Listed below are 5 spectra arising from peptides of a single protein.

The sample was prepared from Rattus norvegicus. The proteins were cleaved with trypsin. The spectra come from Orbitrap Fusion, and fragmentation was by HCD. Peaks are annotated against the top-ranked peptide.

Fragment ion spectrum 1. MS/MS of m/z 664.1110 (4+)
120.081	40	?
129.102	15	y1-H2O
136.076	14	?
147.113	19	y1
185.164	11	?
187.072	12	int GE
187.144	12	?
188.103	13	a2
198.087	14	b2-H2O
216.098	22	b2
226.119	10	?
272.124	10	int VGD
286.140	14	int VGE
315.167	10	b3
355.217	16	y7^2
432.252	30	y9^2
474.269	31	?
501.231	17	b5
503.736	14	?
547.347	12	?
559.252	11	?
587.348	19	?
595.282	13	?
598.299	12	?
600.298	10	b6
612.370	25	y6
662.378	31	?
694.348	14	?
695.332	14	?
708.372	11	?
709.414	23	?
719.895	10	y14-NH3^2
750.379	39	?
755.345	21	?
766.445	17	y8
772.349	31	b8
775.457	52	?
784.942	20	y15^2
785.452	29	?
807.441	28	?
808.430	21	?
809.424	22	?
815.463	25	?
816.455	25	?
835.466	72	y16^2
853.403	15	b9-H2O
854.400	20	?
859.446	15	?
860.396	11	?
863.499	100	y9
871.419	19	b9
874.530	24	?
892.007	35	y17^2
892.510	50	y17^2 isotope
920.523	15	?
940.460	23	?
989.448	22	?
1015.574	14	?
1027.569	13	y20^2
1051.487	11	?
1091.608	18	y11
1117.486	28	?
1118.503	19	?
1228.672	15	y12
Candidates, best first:
  NTVGEVGDVITIQVHDIPGPPTGPIK	0.99
Probable second peptide in the scan: FVDHVFDEQVIDSLTVK/3 at m/z 664.34, with 547.347 -> y5; 598.299 -> b5; 775.457 -> y7; 860.396 -> b7; 874.530 -> y8

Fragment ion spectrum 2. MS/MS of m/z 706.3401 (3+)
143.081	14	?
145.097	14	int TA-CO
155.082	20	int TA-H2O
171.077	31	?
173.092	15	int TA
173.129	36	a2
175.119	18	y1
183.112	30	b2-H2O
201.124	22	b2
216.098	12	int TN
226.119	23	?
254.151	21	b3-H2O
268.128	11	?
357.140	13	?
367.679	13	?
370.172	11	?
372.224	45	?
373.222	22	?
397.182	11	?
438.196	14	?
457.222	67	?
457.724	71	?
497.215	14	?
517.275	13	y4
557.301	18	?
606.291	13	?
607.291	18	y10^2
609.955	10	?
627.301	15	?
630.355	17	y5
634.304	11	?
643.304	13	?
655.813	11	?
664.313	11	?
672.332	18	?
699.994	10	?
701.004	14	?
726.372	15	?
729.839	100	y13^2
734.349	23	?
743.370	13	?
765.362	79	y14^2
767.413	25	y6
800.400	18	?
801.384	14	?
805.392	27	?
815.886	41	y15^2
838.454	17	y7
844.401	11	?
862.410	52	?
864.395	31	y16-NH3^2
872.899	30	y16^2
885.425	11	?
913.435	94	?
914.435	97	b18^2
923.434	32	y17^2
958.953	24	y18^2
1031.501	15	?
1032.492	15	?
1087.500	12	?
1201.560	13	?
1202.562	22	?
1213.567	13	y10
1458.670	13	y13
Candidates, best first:
  VTATNTAGSTSC[Carbamidomethyl]QAHLQVDR	0.99

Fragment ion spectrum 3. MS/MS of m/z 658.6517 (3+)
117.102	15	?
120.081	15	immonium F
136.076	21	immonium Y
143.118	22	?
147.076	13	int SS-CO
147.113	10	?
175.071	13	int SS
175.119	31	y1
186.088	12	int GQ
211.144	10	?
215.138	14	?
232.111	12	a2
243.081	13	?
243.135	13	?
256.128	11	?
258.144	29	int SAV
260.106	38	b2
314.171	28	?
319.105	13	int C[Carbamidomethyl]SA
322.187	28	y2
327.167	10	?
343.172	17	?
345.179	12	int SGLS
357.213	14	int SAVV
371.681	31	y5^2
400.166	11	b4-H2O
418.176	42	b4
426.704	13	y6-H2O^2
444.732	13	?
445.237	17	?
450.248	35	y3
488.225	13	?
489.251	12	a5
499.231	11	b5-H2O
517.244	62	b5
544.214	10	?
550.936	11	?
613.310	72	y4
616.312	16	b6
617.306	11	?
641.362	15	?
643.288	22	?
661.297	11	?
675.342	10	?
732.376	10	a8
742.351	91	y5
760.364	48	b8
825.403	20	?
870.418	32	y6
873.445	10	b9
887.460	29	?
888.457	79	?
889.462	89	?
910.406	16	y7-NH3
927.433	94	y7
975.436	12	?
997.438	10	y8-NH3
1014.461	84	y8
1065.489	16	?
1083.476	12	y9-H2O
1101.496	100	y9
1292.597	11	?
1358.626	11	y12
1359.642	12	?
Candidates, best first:
  VC[Carbamidomethyl]SAVVSGLSSGQEYQFR	0.99

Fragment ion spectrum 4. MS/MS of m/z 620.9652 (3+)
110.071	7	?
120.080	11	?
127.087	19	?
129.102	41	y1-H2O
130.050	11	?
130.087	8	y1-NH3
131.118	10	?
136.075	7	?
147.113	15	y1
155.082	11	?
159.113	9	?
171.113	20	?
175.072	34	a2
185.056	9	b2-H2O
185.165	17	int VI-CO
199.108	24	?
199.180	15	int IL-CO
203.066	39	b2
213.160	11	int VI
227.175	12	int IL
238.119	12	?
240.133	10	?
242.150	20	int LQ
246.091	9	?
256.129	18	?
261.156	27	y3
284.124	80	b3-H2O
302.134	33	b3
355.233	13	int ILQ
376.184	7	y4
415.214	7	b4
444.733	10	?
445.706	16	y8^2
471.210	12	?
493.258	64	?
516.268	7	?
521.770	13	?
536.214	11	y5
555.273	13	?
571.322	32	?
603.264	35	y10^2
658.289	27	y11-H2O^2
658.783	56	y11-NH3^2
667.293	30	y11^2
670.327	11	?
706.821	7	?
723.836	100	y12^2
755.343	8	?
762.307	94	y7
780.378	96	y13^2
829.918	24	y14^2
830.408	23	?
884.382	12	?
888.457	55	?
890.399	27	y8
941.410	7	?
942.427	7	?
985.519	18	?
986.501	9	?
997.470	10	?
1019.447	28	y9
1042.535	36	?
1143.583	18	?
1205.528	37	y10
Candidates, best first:
  DSVILQWEKPEC[Carbamidomethyl]DGGK	0.99

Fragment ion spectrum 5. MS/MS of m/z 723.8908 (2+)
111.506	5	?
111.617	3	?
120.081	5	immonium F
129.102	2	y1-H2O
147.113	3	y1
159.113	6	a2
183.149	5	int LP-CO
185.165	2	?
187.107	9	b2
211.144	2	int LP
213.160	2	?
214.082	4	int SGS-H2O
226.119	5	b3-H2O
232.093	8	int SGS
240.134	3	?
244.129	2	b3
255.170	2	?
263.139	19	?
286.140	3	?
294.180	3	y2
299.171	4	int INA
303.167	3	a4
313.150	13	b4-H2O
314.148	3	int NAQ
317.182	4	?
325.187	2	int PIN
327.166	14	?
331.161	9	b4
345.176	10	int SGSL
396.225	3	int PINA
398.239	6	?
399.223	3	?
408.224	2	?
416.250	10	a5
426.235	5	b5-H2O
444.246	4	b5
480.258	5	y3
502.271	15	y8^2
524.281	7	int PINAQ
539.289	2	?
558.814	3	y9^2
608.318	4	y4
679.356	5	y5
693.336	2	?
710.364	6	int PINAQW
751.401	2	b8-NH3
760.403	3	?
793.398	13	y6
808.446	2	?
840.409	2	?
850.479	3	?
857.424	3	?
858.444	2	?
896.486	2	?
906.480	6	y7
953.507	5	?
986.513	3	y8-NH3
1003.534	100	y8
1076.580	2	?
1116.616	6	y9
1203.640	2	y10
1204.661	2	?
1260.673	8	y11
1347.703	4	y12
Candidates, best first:
  VSGSLPINAQWFK	0.99

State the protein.
Titin (Ttn, A0A8I5ZUN3).